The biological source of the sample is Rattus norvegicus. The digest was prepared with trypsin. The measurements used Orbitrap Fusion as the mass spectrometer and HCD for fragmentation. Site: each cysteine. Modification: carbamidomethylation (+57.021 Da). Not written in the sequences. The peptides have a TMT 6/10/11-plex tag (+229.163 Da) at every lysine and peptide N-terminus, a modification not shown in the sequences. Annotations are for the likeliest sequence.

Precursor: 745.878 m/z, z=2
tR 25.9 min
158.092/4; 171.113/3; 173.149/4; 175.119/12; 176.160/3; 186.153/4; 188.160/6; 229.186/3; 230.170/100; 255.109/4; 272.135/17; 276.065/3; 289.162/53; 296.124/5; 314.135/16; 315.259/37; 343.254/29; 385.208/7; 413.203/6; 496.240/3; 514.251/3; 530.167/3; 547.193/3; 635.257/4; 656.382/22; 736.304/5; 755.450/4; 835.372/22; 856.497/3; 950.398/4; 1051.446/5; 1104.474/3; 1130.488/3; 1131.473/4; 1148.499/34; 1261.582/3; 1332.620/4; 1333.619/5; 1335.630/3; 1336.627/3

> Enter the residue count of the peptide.
11 residues long.

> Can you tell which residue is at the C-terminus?
Arginine (R)

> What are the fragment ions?
175.12 -> y1 +R; 289.16 -> y2 +N; 635.26 -> y5 +ACD; 736.30 -> y6 +T; 835.37 -> y7 +V; 950.40 -> y8 +D; 1051.45 -> y9 +T; 1148.50 -> y10 +P; 343.25 -> b1 +L; 656.38 -> b4 +PTD; 755.45 -> b5 +V; 856.50 -> b6 +T; 158.09 -> y1-NH3; 272.14 -> y2-NH3; 547.19 -> y4-NH3; 1130.49 -> y10-H2O; 1131.47 -> y10-NH3; 315.26 -> a1; 276.07 -> int CD; 296.12 -> int PTD-H2O; 314.14 -> int PTD; 413.20 -> int PTDV; 514.25 -> int PTDVT; 230.17 -> cleaved tag

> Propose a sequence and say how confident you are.
LPTDVTACDNR
Conf.: 0.99
Could also be: n/a

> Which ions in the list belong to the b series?
b1, b4, b5 and b6.